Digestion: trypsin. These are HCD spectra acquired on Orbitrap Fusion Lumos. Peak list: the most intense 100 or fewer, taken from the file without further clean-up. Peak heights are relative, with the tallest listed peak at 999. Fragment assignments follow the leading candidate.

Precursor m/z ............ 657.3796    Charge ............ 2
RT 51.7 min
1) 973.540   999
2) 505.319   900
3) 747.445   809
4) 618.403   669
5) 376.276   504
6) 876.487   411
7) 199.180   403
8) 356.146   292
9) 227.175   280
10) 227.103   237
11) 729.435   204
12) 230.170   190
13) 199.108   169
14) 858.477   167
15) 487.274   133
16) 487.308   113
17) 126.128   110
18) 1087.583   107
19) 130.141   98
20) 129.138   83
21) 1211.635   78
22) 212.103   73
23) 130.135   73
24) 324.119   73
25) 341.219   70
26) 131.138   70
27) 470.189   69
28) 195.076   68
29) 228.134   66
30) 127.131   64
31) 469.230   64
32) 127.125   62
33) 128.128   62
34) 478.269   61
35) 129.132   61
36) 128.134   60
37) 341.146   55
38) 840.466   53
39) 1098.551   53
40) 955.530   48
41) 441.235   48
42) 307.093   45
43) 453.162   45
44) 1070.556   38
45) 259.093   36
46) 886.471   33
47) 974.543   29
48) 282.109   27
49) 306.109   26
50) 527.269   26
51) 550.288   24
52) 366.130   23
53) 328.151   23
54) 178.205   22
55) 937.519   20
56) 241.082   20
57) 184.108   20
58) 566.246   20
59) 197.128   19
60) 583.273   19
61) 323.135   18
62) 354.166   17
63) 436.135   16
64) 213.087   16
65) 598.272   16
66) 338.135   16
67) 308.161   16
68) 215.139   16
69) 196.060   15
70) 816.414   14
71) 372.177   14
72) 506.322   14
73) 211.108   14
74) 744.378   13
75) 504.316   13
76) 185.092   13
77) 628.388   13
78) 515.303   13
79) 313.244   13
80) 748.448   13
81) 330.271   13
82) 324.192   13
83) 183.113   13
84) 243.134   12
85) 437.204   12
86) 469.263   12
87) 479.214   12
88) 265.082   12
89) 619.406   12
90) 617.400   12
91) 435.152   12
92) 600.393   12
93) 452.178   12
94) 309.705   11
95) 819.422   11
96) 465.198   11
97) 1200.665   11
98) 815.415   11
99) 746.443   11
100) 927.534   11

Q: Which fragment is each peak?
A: tag reporter at 126.13, tag reporter at 127.13, tag reporter at 127.13, tag reporter at 128.13, tag reporter at 128.13, tag reporter at 129.13, tag reporter at 129.14, tag reporter at 130.14, tag reporter at 130.14, tag reporter at 131.14, int. NP-CO at 184.11, int. PE-CO at 199.11, a2 at 199.18, int. NP at 212.10, int. EI-CO at 215.14, int. PE at 227.10, b2 at 227.18, int. LN at 228.13, tag ion at 230.17, int. EE-H2O at 241.08, int. EI at 243.13, int. EE at 259.09, int. NPE-H2O at 323.14, b3-NH3 at 324.19, int. PEE-H2O at 338.14, int. NPE at 341.15, b3 at 341.22, int. EEI-H2O at 354.17, int. PEE at 356.15, int. EEI at 372.18, y1 at 376.28, int. PEEI at 469.23, int. NPEE at 470.19, y6-H2O^2+ at 478.27, y6^2+ at 487.27, y2-H2O at 487.31, y2 at 505.32, y2 isotope at 506.32, b5-NH3 at 550.29, int. PEEIE at 598.27, y3-H2O at 600.39, y3 at 618.40, y3 isotope at 619.41, y4-H2O at 729.44, y4 at 747.45, y4 isotope at 748.45, y5-H2O at 858.48, y5 at 876.49, y6-H2O at 955.53, y6 at 973.54, y6 isotope at 974.54, y7-NH3 at 1070.56, y7 at 1087.58, y8 at 1200.67

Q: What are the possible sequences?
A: ILNPEEIEK(tmt) 0.99

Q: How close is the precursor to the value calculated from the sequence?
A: Error in ppm: +0.4 (calculated m/z 657.3793).

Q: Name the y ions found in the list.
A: y1, y2, y3, y4, y5, y6, y7 and y8.

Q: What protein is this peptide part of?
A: Proteasome subunit alpha type-7 (Psma7, Q9Z2U0), residues 219 to 227.

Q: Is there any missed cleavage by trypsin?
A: The peptide contains none.